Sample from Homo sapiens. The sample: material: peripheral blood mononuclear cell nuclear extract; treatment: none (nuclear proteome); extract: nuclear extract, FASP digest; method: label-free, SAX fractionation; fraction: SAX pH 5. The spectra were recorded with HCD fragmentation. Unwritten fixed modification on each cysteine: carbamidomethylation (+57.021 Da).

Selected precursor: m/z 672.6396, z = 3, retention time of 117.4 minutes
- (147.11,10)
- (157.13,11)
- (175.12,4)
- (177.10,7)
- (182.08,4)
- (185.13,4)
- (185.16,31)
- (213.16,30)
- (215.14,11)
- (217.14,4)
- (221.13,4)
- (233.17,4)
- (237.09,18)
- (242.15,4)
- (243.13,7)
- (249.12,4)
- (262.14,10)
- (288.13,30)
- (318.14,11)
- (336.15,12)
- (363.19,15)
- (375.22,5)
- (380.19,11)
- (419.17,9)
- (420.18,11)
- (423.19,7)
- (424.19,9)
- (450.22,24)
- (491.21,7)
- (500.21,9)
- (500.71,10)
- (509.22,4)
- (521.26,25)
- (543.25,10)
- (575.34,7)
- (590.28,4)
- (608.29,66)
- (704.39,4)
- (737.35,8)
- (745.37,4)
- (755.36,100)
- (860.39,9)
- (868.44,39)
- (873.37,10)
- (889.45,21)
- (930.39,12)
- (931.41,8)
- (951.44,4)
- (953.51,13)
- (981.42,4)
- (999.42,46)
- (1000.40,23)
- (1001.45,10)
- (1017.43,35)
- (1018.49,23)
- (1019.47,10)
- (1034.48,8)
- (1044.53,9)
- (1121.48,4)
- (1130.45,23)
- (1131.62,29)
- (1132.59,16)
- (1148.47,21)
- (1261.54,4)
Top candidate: ELHYNTDGSMLFSASTDK (0.99)
Mods: none | Calculated mass: 2014.8942 Da | Error: +1.4 ppm | Explained intensity: 56% | Bond coverage: 14 of 17 | Order not shown by the fragments: E1-L2, N5-D7
Peak assignments:
- (147.11,10) "y1"
- (157.13,11) "unknown"
- (175.12,4) "unknown"
- (177.10,7) "unknown"
- (182.08,4) "unknown"
- (185.13,4) "unknown"
- (185.16,31) "unknown"
- (213.16,30) "unknown"
- (215.14,11) "a2"
- (217.14,4) "unknown"
- (221.13,4) "unknown"
- (233.17,4) "unknown"
- (237.09,18) "unknown"
- (242.15,4) "unknown"
- (243.13,7) "b2"
- (249.12,4) "unknown"
- (262.14,10) "y2"
- (288.13,30) "unknown"
- (318.14,11) "unknown"
- (336.15,12) "unknown"
- (363.19,15) "y3"
- (375.22,5) "unknown"
- (380.19,11) "b3"
- (419.17,9) "unknown"
- (420.18,11) "unknown"
- (423.19,7) "unknown"
- (424.19,9) "unknown"
- (450.22,24) "y4"
- (491.21,7) "unknown"
- (500.21,9) "b9-H2O(2+)"
- (500.71,10) "b9-H2O(2+) iso1"
- (509.22,4) "b9(2+)"
- (521.26,25) "y5"
- (543.25,10) "b4"
- (575.34,7) "unknown"
- (590.28,4) "y6-H2O"
- (608.29,66) "y6"
- (704.39,4) "unknown"
- (737.35,8) "y7-H2O"
- (745.37,4) "unknown"
- (755.36,100) "y7"
- (860.39,9) "unknown"
- (868.44,39) "y8"
- (873.37,10) "b7"
- (889.45,21) "unknown"
- (930.39,12) "b8"
- (931.41,8) "unknown"
- (951.44,4) "unknown"
- (953.51,13) "unknown"
- (981.42,4) "unknown"
- (999.42,46) "b9-H2O"
- (1000.40,23) "b9-NH3"
- (1001.45,10) "unknown"
- (1017.43,35) "b9"
- (1018.49,23) "unknown"
- (1019.47,10) "unknown"
- (1034.48,8) "unknown"
- (1044.53,9) "unknown"
- (1121.48,4) "unknown"
- (1130.45,23) "b10-H2O"
- (1131.62,29) "unknown"
- (1132.59,16) "unknown"
- (1148.47,21) "b10"
- (1261.54,4) "unknown"